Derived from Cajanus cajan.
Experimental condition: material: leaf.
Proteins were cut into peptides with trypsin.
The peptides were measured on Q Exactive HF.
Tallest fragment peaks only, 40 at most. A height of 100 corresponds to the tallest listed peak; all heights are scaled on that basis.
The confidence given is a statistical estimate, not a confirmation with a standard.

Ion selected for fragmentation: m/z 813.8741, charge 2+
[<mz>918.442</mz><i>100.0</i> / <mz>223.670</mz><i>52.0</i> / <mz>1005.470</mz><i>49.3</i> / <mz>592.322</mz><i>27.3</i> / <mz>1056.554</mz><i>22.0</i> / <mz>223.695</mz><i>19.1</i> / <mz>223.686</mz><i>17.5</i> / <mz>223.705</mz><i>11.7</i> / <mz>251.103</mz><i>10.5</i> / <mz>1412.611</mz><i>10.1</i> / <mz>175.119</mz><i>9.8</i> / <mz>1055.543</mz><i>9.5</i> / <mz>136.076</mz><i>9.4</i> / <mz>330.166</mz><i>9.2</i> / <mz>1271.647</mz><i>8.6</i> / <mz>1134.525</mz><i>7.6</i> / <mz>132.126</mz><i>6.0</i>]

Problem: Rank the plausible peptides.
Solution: LTDYESPGGDAAFQR
Certainty: secure

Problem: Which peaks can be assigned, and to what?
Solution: y9 (918.442); y10 (1005.470); y5 (592.322); y13 (1412.611); y1 (175.119); immonium Y (136.076); b3 (330.166); y11 (1134.525)

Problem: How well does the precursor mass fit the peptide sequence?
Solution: With a calculated m/z of 813.8734, the error comes to +0.9 ppm.

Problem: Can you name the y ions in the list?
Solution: y1, y5, y9, y10, y11 and y13.